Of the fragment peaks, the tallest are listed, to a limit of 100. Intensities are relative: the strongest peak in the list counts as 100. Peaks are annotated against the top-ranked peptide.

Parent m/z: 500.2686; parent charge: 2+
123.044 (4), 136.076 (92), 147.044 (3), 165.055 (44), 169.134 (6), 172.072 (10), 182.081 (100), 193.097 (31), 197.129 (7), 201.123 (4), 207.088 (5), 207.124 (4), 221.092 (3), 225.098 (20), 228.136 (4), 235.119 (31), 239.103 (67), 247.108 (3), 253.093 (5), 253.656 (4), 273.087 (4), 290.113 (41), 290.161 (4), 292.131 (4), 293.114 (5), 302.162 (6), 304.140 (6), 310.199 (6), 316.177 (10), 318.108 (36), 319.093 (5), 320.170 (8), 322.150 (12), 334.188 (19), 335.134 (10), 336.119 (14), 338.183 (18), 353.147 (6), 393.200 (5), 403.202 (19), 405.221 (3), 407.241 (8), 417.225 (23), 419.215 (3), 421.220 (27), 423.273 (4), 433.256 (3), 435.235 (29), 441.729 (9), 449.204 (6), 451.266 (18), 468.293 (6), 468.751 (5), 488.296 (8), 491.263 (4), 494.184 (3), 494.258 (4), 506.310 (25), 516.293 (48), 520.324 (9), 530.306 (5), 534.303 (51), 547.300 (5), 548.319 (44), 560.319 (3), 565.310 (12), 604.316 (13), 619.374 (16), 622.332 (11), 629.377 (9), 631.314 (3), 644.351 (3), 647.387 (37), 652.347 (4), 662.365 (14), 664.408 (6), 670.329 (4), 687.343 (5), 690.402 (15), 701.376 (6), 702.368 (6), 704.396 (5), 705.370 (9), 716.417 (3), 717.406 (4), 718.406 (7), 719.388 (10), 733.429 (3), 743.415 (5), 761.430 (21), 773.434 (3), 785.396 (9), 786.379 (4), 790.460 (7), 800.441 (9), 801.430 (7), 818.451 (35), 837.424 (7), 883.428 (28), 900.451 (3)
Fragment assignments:
182.081,y1
239.103,y2
353.147,y3
900.451,y8
197.129,b2
334.188,b3
421.220,b4
534.303,b5
647.387,b6
761.430,b7
818.451,b8
221.092,y2-H2O
335.134,y3-H2O
336.119,y3-NH3
449.204,y4-NH3
785.396,y7-H2O
786.379,y7-NH3
393.200,y7-H2O++
883.428,y8-NH3
441.729,y8-H2O++
316.177,b3-H2O
516.293,b5-H2O
629.377,b6-H2O
743.415,b7-H2O
800.441,b8-H2O
801.430,b8-NH3
169.134,a2
506.310,a5
790.460,a8
491.263,parent-H2O++
172.072,int(NG)
201.123,int(SI)
207.088,int(HS-H2O)
207.124,int(PH-CO)
225.098,int(HS)
228.136,int(IN)
235.119,int(PH)
304.140,int(PHS-H2O)
320.170,int(HSI-H2O)
322.150,int(PHS)
338.183,int(HSI)
435.235,int(PHSI)
451.266,int(HSII)
548.319,int(PHSII)
662.365,int(PHSIIN)
136.076,immonium Y
Top candidate: VPHSIINGY (99%)
Modified residues: none | Molecular formula: C46H70N12O13 | Monoisotopic mass: 998.5185 Da | Precursor error: +4.1 ppm | Cleavages seen: 8 of 8 | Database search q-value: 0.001 | Observed mass: 998.523 Da | Order not fixed by the main ion series: none

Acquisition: The sample was prepared from Homo sapiens. Conditions of this sample: strain: C1R.B*35:01; material: B-lymphoblastoid cells; genotype: transfected with HLA-B*35:01; treatment: uninfected; extract: HLA class I peptides immunopurified with W6/32 antibody; fraction: pool 6. The workflow contained no protease digestion step. What were the spectra measured on? Q Exactive.